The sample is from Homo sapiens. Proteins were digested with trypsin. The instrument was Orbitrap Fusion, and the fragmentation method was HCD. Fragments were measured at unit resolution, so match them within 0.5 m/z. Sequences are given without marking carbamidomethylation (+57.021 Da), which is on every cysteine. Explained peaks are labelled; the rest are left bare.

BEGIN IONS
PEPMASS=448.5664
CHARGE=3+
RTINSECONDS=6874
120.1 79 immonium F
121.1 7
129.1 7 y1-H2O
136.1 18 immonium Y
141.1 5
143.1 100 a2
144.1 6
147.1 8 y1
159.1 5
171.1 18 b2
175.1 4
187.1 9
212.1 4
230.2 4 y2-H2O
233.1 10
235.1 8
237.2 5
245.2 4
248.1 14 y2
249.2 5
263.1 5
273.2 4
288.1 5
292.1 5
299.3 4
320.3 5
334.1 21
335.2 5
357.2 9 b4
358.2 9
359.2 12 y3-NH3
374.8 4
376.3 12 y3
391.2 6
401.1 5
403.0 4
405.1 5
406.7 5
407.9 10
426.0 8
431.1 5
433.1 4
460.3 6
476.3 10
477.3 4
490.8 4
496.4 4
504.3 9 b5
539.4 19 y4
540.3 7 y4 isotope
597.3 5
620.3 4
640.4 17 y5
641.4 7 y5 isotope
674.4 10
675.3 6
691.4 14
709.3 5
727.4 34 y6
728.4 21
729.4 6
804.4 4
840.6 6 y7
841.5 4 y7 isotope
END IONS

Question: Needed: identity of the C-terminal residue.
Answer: Lysine [K].

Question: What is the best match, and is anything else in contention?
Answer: GIADFLSTYQTK - near certain, 99%

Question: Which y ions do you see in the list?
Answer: y1, y2, y3, y4, y5, y6 and y7.

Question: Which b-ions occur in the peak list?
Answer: b2, b4 and b5.

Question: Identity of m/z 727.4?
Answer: Identity of m/z 727.4: y6 - the last 6 residues (STYQTK), charge 1+.